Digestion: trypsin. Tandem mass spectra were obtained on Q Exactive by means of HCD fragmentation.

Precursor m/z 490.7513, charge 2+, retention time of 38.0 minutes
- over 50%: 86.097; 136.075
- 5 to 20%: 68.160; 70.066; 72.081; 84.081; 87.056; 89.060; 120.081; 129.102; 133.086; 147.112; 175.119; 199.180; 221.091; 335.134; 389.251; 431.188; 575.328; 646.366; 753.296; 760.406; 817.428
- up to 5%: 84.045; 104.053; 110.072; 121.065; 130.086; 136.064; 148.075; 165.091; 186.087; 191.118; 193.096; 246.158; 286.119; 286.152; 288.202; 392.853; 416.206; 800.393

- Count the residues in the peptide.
  The peptide has 8 residues.

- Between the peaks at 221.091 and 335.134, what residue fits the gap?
  Between the peaks lies a gap of 114.043, matching asparagine (N), for which the residue mass is 114.043.

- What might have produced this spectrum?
  YGNAWTLR
Confidence: 99%

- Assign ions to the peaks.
  immonium L/I 86.097, immonium N 87.056, immonium Y 136.075, y1 175.119, NA internal 186.087, a2 193.096, b2 221.091, y2 288.202, b3 335.134, y3 389.251, y4 575.328, y5 646.366, y6 760.406, y7 817.428

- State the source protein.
  Pre-mRNA-splicing factor RSE1 (RSE1, Q04693), residues 1135 to 1142.

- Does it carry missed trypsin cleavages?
  None.

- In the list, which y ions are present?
  y1, y2, y3, y4, y5, y6 and y7.